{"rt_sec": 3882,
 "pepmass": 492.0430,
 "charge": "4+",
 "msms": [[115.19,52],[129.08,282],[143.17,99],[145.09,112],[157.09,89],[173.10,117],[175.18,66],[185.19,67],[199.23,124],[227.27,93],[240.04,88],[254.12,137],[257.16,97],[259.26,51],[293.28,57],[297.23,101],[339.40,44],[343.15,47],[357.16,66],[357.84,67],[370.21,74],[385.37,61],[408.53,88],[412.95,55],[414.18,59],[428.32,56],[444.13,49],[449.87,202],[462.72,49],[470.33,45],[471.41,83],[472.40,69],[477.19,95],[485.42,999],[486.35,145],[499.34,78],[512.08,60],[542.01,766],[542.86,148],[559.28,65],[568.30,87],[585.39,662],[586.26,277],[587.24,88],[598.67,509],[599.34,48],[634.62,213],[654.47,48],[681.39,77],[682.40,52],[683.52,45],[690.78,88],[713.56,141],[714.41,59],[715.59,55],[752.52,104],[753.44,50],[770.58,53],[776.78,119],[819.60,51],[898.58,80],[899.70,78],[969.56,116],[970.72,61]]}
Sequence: ATVAAGDLALIAGQKPVITR
Chance of being right: 99%
Other contenders: none close
Formula: C87H153N25O26
Monoisotopic mass: 1964.1419 Da
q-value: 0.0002
Protein: Large ribosomal subunit protein uL5 (rplE, A0A1S1P4W9)
Species: Methylorubrum extorquens
Residues whose order the peaks leave open: A1-T2, V3-A4, G6-L10, G13-Q14, P16-T19
Fragment annotation:
- 145.09: a2
- 157.09: y1-H2O
- 173.10: b2
- 175.18: y1
- 254.12: b3-H2O
- 293.28: y5++
- 343.15: b4
- 414.18: b5
- 449.87: y8++
- 470.33: y4-H2O
- 485.42: y9++
- 542.01: y10++
- 568.30: b7-H2O
- 585.39: y5
- 598.67: y11++ or y18+++
- 690.78: y13++ or b15++
- 713.56: y6
- 714.41: y6 isotope
- 776.78: y15++
- 898.58: y8
- 969.56: y9
- 970.72: y9 isotope

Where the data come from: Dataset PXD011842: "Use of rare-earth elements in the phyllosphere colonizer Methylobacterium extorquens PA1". Sample organism: Methylorubrum extorquens PA1. Sample details: strain: PA1; material: bacterial cells. The enzyme used for digestion was trypsin. Measured on Orbitrap Fusion (HCD). MS2 resolution: low (0.5 m/z tolerance).